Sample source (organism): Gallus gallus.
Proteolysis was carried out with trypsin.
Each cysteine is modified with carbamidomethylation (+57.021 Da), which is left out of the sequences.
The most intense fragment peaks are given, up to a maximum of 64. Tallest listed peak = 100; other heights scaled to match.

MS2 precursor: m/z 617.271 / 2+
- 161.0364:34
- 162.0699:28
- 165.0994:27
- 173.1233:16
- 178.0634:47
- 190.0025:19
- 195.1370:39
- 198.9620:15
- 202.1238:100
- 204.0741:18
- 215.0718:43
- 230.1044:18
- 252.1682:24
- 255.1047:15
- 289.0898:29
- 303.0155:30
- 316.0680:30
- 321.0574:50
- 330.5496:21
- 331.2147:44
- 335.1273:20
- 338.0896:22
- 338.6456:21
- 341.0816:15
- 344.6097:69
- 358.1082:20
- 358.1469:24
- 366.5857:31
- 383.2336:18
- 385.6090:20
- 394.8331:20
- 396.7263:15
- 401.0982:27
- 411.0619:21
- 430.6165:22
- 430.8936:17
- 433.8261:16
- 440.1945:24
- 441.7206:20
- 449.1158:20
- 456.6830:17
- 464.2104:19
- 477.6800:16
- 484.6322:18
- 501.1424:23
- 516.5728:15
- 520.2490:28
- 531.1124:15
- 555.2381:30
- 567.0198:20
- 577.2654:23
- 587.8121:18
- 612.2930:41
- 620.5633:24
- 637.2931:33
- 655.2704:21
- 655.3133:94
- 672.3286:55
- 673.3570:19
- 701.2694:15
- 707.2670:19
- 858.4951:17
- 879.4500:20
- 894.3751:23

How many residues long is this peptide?
Residues: 9.

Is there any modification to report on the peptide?
No modifications to list.

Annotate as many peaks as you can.
m/z 331.2147: y2 +RR
m/z 672.3286: y5 +PED
m/z 321.0574: b2 +CC
m/z 449.1158: b3 +Q
m/z 655.3133: y5-17

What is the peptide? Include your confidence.
CCQLPEDRR (confident, 98%)